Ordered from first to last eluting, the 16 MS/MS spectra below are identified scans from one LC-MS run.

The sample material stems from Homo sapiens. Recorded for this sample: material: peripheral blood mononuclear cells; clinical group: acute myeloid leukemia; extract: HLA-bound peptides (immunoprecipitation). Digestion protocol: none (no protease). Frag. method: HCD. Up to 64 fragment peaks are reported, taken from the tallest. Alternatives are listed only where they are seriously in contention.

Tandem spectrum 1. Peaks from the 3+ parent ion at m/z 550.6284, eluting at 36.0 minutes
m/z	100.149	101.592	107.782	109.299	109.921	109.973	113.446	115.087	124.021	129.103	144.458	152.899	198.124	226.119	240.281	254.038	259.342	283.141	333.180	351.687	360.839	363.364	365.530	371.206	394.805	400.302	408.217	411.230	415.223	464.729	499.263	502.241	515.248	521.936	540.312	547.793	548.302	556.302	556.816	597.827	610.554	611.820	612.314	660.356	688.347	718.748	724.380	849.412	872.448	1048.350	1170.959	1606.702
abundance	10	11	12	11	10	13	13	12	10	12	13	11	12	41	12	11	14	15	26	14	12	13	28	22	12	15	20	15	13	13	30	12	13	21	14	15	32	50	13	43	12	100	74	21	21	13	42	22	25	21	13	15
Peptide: SGGRRKEEPPQPQLA
Estimated confidence: very likely
Molecular formula: C69H116N24O23; Theoretical neutral mass: 1648.8645 Da; Matched intensity: 26%; Organism: Homo sapiens
Peak identities: y_5 556.302, b_9^2 499.263, b_10^2 547.793, b_11^2 611.820, b_12^2 660.356, b_13^2 724.380, y_4-17 411.230

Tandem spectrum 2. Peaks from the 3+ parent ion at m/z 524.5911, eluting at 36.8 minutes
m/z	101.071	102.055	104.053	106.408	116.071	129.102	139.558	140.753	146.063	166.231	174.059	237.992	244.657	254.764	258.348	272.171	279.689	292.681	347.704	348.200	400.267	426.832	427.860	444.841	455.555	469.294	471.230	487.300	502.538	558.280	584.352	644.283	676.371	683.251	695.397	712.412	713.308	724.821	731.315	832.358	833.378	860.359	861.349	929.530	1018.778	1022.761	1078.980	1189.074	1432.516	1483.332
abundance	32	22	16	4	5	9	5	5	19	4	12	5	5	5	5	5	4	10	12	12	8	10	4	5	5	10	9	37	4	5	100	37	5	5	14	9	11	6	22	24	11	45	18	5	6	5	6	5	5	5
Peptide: [+42.0106]-MQRADSEQPSKRP
Estimated confidence: near certain
Molecular formula: C63H106N22O23S; Theoretical neutral mass: 1570.7522 Da; Matched intensity: 72%; Organism: Homo sapiens
Peak identities: y_1 116.071, y_2 272.171, y_3 400.267, y_4 487.300, y_5 584.352, y_5^2 292.681, y_6 712.412, b_1 174.059, b_5 644.283, b_6 731.315, b_7 860.359, y_4-18 469.294, y_6-18^2 347.704, y_6-17^2 348.200, b_6-18 713.308, a_1 146.063, a_7 832.358, int. QRAD 471.230, imm(Q) 101.071, imm(E) 102.055, imm(M) 104.053

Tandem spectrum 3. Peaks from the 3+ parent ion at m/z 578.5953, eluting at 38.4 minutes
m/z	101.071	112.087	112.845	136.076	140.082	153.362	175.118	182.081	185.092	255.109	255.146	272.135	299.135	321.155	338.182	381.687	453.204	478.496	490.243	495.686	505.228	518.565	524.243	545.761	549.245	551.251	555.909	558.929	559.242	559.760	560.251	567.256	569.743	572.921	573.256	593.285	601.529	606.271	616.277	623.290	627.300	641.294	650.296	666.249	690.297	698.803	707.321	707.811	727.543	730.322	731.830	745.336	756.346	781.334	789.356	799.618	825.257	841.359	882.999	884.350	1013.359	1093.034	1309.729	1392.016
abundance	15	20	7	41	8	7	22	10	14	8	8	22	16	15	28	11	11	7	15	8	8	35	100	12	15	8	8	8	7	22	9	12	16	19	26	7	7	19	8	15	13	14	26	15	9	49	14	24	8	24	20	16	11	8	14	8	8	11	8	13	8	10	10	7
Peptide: RDYNGRNQGGYDRY
Estimated confidence: near certain
Molecular formula: C72H104N26O25; Theoretical neutral mass: 1732.7666 Da; Matched intensity: 49%; Organism: Homo sapiens
Peak identities: y_1 182.081, y_2 338.182, y_3 453.204, y_4 616.277, y_6 730.322, y_10^2 593.285, y_11^2 650.296, y_12^2 731.830, y_13^2 789.356, b_2 272.135, b_4 549.245, b_5 606.271, b_6^2 381.687, b_10^2 559.760, b_11^2 641.294, b_12^2 698.803, y_2-17 321.155, y_7-17 841.359, b_2-17 255.109, b_6-17 745.336, b_10-17^2 551.251, b_12-17^2 690.297, prec-17^3 572.921, imm(Q) 101.071, imm(R-17) 112.087, imm(Y) 136.076, prec-17^3 M+1 573.256

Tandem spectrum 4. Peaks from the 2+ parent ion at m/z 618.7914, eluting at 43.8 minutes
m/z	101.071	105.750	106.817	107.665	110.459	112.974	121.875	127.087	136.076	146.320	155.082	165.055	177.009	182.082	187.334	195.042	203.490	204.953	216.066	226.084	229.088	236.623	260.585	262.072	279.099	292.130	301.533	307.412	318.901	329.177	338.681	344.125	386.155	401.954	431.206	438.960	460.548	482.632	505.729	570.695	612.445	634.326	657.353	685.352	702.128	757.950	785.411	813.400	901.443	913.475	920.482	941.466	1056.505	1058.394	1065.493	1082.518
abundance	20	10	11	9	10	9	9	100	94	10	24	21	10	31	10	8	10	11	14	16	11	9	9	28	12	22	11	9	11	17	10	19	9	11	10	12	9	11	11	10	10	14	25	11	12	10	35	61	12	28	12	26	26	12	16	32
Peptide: GPPRNYQQNY
Estimated confidence: near certain
Molecular formula: C54H77N17O17; Theoretical neutral mass: 1235.5683 Da; Matched intensity: 50%; Organism: Homo sapiens
Peak identities: y_1 182.082, y_8 1082.518, b_2 155.082, b_6 685.352, b_7 813.400, b_8 941.466, y_2-17 279.099, y_8-17 1065.493, a_2 127.087, a_6 657.353, a_7 785.411, a_8 913.475, imm(Q) 101.071, imm(Y) 136.076

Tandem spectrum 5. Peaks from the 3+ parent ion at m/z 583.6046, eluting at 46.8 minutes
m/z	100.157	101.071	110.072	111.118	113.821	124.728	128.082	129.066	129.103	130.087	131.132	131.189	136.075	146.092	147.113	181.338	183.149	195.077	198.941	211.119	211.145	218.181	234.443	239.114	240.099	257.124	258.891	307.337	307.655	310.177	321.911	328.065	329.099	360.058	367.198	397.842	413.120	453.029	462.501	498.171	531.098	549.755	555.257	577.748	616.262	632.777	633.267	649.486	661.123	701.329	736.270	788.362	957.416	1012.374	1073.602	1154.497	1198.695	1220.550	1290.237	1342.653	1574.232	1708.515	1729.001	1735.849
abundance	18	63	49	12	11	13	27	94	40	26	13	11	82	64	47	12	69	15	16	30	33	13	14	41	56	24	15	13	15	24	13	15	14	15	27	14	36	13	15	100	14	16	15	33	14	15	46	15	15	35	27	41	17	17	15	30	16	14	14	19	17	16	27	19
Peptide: QQPLQGGDHSGNYGYK
Estimated confidence: very likely
Molecular formula: C75H109N23O26; Theoretical neutral mass: 1747.7914 Da; Matched intensity: 39%; Organism: Homo sapiens
Peak identities: y_1 147.113, y_2 310.177, y_3 367.198, y_6 701.329, y_7 788.362, y_11 1154.497, y_11^2 577.748, b_2 257.124, y_1-18 129.103, y_1-17 130.087, y_12-18^2 632.777, y_12-17^2 633.267, b_2-18 239.114, b_2-17 240.099, a_1 101.071, imm(H) 110.072, imm(Y) 136.075

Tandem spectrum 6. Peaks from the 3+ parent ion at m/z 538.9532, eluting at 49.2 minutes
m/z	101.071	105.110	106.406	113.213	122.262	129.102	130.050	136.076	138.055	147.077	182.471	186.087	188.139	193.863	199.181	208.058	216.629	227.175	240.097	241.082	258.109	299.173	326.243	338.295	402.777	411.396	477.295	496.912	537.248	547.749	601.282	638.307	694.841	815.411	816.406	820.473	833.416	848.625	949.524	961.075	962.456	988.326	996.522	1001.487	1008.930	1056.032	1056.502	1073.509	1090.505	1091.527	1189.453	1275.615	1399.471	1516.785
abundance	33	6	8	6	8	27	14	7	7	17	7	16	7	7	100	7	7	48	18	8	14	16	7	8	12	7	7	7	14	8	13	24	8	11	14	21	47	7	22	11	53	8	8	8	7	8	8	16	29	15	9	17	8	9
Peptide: LLLGQQEGDRTKEQ
Estimated confidence: very likely
Molecular formula: C67H115N21O25; Theoretical neutral mass: 1613.8373 Da; Matched intensity: 57%; Organism: Homo sapiens
Peak identities: y_1 147.077, y_7 833.416, y_8 962.456, y_9 1090.505, y_11 1275.615, y_11^2 638.307, y_12^2 694.841, b_2 227.175, y_1-17 130.050, y_2-18 258.109, y_7-18 815.411, y_9-17^2 537.248, y_10-17^2 601.282, a_2 199.181, int. GQ 186.087, int. LGQ 299.173, imm(Q) 101.071

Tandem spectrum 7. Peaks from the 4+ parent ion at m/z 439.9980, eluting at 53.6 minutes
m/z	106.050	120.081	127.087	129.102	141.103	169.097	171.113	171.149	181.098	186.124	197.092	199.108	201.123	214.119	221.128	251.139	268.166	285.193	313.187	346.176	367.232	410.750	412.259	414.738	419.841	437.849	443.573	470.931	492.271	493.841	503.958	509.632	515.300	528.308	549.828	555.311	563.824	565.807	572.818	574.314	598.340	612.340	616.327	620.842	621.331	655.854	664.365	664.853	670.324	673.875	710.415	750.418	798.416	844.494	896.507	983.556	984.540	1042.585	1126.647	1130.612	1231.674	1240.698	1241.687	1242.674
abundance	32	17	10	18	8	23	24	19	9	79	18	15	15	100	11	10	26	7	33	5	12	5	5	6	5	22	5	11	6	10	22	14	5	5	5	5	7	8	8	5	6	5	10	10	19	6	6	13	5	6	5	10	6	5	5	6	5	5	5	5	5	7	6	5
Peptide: VNVVPTFGKKKGPNANS
Estimated confidence: very likely
Molecular formula: C78H129N23O23; Theoretical neutral mass: 1755.9632 Da; Matched intensity: 49%; Organism: Homo sapiens
Peak identities: y_1 106.050, y_11^2 574.314, b_2 214.119, b_3 313.187, b_4 412.259, y_8-17 798.416, y_10-17^2 492.271, y_11-17^2 565.807, y_12-17^2 616.327, y_13-18^2 664.365, y_13-17^2 664.853, b_2-17 197.092, a_2 186.124, a_3 285.193, int. PT-28 171.113, int. PT-18 181.098, int. PT 199.108, int. PTF 346.176, imm(F) 120.081

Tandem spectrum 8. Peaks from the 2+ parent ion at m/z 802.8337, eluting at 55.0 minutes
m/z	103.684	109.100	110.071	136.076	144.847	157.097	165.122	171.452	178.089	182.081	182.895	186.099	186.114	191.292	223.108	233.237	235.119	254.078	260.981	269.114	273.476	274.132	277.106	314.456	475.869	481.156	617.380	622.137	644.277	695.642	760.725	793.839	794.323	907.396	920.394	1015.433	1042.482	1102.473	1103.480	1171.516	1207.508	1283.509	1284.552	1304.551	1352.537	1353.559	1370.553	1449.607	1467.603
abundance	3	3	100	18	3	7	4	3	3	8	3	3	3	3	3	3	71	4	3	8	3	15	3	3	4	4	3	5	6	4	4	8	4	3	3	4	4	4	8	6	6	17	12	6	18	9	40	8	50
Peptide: HPSGGSYRDSYESY
Estimated confidence: very likely
Molecular formula: C69H93N19O26; Theoretical neutral mass: 1603.6539 Da; Matched intensity: 65%
Peak identities: y_1 182.081, y_2 269.114, y_11 1283.509, y_12 1370.553, y_13 1467.603, b_2 235.119, b_11 1207.508, y_12-18 1352.537, prec-17^2 794.323, imm(H) 110.071, imm(Y) 136.076

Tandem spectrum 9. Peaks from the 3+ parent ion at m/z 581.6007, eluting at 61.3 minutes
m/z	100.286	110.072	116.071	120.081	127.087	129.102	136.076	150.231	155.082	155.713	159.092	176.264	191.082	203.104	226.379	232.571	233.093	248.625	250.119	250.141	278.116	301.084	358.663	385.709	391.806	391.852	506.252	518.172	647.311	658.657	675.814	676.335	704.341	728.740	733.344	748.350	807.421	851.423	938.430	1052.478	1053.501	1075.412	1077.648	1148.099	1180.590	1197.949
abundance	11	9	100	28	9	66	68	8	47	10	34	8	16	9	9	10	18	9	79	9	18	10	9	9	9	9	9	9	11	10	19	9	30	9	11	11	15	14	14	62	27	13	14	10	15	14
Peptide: NYGPMKGGSFGGRSSGSP
Estimated confidence: near certain
Molecular formula: C73H111N23O25S; Theoretical neutral mass: 1741.7842 Da; Matched intensity: 54%; Organism: Homo sapiens
Peak identities: y_1 116.071, y_2 203.104, y_7 647.311, y_8 704.341, y_10 938.430, y_12 1052.478, y_13 1180.590, y_16^2 733.344, b_2 278.116, b_7 748.350, a_2 250.119, int. GP-28 127.087, int. GP 155.082, imm(F) 120.081, imm(Y) 136.076

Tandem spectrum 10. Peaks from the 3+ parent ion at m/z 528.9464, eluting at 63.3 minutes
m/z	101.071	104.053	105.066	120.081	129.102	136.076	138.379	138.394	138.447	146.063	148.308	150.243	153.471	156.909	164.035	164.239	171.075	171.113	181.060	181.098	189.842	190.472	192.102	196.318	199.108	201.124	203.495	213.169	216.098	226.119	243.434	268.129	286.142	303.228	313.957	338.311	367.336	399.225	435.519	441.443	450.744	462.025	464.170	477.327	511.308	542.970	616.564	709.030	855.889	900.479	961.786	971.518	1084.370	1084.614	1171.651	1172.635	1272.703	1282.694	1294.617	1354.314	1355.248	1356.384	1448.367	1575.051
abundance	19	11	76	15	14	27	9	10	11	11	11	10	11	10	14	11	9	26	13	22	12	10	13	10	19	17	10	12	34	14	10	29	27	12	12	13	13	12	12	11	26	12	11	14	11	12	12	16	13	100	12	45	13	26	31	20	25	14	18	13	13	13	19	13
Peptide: SQPTSLAPEKLREE
Estimated confidence: very likely
Molecular formula: C67H113N19O25; Theoretical neutral mass: 1583.8155 Da; Matched intensity: 31%; Organism: Homo sapiens
Peak identities: y_7 900.479, y_7^2 450.744, y_8 971.518, y_9 1084.614, y_10 1171.651, b_2 216.098, int. PTS-18 268.129, int. PTS 286.142, int. PTSL 399.225, imm(Q) 101.071

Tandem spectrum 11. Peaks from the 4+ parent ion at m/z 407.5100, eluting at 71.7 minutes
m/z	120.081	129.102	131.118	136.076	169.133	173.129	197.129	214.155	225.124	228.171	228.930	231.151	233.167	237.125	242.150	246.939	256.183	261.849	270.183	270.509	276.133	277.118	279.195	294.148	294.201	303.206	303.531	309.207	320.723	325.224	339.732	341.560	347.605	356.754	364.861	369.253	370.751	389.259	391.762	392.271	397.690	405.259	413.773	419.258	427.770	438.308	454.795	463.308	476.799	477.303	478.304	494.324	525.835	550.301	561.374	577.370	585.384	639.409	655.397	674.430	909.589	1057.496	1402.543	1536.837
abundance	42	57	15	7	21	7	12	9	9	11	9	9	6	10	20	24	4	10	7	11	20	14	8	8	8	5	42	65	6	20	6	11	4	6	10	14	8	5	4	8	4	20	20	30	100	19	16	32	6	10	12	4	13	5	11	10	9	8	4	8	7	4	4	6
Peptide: VRRVKTNVPVKLFA
Estimated confidence: near certain
Molecular formula: C75H131N23O17; Theoretical neutral mass: 1626.0093 Da; Matched intensity: 32%; Organism: Homo sapiens
Peak identities: y_2 237.125, y_4 478.304, y_5 577.370, y_6 674.430, b_6^2 370.751, b_7^2 427.770, b_8^2 477.303, b_9^2 525.835, b_11^2 639.409, b_2-17^2 120.081, b_4-17 494.324, b_7-17^2 419.258, int. PVK 325.224, int. KLF 389.259, int. PVKL 438.308

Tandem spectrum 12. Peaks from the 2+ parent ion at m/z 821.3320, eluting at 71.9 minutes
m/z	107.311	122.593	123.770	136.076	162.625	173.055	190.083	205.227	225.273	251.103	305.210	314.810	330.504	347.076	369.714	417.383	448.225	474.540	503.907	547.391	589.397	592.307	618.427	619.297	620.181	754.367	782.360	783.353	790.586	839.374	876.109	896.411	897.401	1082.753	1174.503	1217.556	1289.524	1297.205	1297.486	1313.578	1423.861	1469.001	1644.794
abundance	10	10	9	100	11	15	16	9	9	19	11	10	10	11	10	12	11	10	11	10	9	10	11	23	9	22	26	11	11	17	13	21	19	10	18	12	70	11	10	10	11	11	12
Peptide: RGAYGGGYGGYDDYNG
Estimated confidence: near certain
Molecular formula: C71H92N20O26; Theoretical neutral mass: 1640.6492 Da; Matched intensity: 49%; Organism: Homo sapiens
Peak identities: y_2 190.083, b_4 448.225, b_7 619.297, b_8 782.360, b_9 839.374, b_10 896.411, b_12 1174.503, b_13 1289.524, y_2-17 173.055, a_8 754.367, imm(Y) 136.076

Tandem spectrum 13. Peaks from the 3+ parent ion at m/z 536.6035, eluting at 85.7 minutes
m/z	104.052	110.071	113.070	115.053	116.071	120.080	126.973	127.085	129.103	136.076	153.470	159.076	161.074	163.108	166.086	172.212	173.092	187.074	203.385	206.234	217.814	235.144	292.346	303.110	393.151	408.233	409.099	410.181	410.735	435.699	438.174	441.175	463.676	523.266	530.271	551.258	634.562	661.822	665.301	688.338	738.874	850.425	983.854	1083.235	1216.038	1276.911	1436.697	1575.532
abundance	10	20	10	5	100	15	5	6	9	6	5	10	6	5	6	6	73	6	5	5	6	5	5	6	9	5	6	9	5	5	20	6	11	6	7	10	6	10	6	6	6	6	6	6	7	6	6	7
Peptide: DANHLNKGIGMGNIGP
Estimated confidence: near certain
Molecular formula: C67H110N22O22S; Theoretical neutral mass: 1606.7886 Da; Matched intensity: 57%; Organism: Homo sapiens
Peak identities: y_1 116.071, y_2 173.092, b_2 187.074, b_4 438.174, b_5 551.258, b_6 665.301, b_8 850.425, b_13^2 661.822, a_2 159.076, a_4 410.181, a_5 523.266, int. MGN 303.110, imm(M) 104.052, imm(H) 110.071

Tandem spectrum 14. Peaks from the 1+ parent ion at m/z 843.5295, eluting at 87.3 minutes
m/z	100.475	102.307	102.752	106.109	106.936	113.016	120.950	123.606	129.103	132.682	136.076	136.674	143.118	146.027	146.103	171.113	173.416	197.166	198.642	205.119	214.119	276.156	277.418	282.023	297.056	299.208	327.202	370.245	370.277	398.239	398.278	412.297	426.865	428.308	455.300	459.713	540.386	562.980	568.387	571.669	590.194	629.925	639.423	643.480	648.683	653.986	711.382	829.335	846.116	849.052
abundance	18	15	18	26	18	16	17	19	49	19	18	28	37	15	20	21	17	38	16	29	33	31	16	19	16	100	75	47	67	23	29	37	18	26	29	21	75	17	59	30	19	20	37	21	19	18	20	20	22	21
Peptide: KLGVGIASV
Estimated confidence: near certain
Molecular formula: C38H70N10O11; Theoretical neutral mass: 842.5226 Da; Matched intensity: 34%; Organism: Staphylococcus aureus
Peak identities: y_2 205.119, y_3 276.156, b_3 299.208, b_4 398.278, b_5 455.300, b_6 568.387, b_7 639.423, a_6 540.386, int. GVG 214.119, int. LGVG 327.202

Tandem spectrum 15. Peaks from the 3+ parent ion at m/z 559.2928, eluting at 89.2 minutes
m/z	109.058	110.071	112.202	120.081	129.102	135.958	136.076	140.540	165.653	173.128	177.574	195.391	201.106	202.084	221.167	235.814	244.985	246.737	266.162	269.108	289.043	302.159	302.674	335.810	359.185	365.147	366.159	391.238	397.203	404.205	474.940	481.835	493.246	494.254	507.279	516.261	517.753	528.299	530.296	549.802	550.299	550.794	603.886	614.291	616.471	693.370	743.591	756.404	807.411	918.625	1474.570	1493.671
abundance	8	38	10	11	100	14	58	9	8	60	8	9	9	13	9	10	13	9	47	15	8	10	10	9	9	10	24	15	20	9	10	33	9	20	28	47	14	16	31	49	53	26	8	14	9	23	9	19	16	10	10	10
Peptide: SLKSNYNLPMHKMI
Estimated confidence: very likely
Molecular formula: C74H122N20O20S2; Theoretical neutral mass: 1674.8586 Da; Matched intensity: 35%; Organism: Homo sapiens
Peak identities: y_3 391.238, y_4 528.299, y_6 756.404, b_5 530.296, b_6 693.370, b_7 807.411, b_7^2 404.205, a_2 173.128, int. SNY 365.147, int. PMH 366.159, int. MHK 397.203, int. KSNY 493.246, int. PMHK 494.254, imm(H) 110.071, imm(Y) 136.076

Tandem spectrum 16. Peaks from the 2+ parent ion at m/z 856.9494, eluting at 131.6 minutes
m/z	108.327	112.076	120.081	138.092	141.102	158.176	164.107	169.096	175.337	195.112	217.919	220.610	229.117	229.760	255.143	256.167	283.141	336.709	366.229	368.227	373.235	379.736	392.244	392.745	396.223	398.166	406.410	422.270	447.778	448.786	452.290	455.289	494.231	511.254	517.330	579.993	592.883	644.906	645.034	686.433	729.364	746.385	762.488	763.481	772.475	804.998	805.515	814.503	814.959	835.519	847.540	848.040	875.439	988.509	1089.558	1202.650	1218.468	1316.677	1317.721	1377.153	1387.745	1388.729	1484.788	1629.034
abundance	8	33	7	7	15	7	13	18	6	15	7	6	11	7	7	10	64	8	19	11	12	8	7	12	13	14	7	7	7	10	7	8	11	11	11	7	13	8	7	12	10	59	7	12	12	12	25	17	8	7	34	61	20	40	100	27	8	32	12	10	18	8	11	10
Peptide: LDPANITLEPMEIRT
Estimated confidence: near certain
Molecular formula: C74H125N19O25S; Theoretical neutral mass: 1711.8815 Da; Matched intensity: 43%; Organism: Homo sapiens
Peak identities: y_6 746.385, y_7 875.439, y_8 988.509, y_9 1089.558, y_10 1202.650, y_11 1316.677, y_12 1387.745, y_13 1484.788, b_2 229.117, b_5 511.254, y_6-17 729.364, b_5-17 494.231, int. PAN 283.141, int. PANI 396.223, int. DPAN 398.166